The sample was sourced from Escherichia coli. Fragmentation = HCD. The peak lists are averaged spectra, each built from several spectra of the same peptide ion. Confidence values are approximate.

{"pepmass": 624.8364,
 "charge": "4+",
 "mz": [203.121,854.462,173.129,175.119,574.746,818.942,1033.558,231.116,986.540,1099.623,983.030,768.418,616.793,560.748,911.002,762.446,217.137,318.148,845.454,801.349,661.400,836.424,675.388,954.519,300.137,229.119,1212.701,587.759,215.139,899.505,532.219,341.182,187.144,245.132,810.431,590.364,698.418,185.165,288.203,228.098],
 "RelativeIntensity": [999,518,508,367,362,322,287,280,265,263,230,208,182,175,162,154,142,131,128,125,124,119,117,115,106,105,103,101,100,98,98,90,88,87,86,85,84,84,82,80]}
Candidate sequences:
* MVSLTGSIATGEHIISHTASSIKR, confident
Mods: none
Monoisotopic mass: 2495.3166 Da
Intensity explained: 69%
Bonds covered: 18 of 23
Source protein: Gamma-aminobutyraldehyde dehydrogenase (patD, P77674)
Protein positions: 219-242
Taxon: Escherichia coli
Residues the ladder does not order: M1-V2, G11-E12, S20-K23
What each peak is: 175.12 = y1+, 187.14 = internal-LT-CO, 203.12 = a2+, 215.14 = internal-LT, 231.12 = b2+, 300.14 = b3-H2O+, 318.15 = b3+, 590.36 = y5+, 661.40 = y6+, 675.39 = y12++, 762.45 = y7+, 768.42 = y14++, 810.43 = y15-NH3++, 818.94 = y15++, 845.45 = y16-H2O++, 854.46 = y16++, 899.51 = y8+, 911.00 = y17++, 954.52 = y18++, 983.03 = y19++, 986.54 = y9+, 1033.56 = y20++, 1099.62 = y10+, 1212.70 = y11+